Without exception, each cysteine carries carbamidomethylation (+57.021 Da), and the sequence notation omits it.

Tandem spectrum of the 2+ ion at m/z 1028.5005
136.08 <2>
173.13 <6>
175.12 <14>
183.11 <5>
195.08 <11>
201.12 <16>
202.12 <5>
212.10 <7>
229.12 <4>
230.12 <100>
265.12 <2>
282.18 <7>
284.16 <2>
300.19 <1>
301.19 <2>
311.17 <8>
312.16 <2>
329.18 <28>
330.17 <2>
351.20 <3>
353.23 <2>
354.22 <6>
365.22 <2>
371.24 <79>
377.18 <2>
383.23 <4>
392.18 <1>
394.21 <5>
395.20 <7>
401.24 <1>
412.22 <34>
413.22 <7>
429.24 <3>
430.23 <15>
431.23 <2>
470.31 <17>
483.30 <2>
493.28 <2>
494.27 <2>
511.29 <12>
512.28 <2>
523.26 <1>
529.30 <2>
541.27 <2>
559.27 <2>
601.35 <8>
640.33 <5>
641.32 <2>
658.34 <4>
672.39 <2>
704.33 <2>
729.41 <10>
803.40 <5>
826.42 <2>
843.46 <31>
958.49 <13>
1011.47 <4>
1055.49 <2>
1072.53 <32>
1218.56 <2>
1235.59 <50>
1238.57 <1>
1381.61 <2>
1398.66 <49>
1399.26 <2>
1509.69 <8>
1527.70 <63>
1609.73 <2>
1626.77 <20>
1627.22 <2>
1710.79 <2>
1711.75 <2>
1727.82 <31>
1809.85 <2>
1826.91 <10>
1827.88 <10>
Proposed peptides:
* TQVTVEYYNDNGAMVPVR	confident
Modifications: none; Formula: C89H138N24O30S; Backbone bonds with an ion: 15 of 17
Annotation:
230.12 b(2)
371.24 y(3)
1527.70 y(13)
1235.59 y(11)
1398.66 y(12)
412.22 b(4)-H2O
1072.53 y(10)
843.46 y(8)
1727.82 y(15)
329.18 b(3)
1626.77 y(14)
470.31 y(4)
201.12 int VT
430.23 b(4)
175.12 y(1)
958.49 y(9)
511.29 b(5)-H2O
729.41 y(7)
311.17 b(3)-H2O
1509.69 y(13)-H2O
601.35 y(5)
282.18 int VTV-H2O
212.10 b(2)-H2O
354.22 y(3)-NH3
173.13 int VT-CO
183.11 int VT-H2O
640.33 b(6)-H2O
803.40 b(7)-H2O
202.12 a(2)
229.12 int VE
658.34 b(6)
429.24 int VTVE
672.39 y(6)
301.19 a(3)
330.17 int TVE
1710.79 y(15)-NH3
1218.56 y(11)-NH3
312.16 b(3)-NH3
353.23 y(3)-H2O
136.08 Imm-Y
1809.85 y(16)-NH3
529.30 b(5)
641.32 b(6)-NH3
300.19 int VTV

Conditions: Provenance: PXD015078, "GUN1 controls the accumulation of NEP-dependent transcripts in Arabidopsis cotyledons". The material is from Arabidopsis thaliana. The sample: strain: Col-0; genotype: wild type; material: seedlings (cotyledons); treatment: lincomycin; time: 6 days after sowing; extract: soluble protein fraction. Proteins were cut into peptides with trypsin. Acquisition instrument: Q Exactive.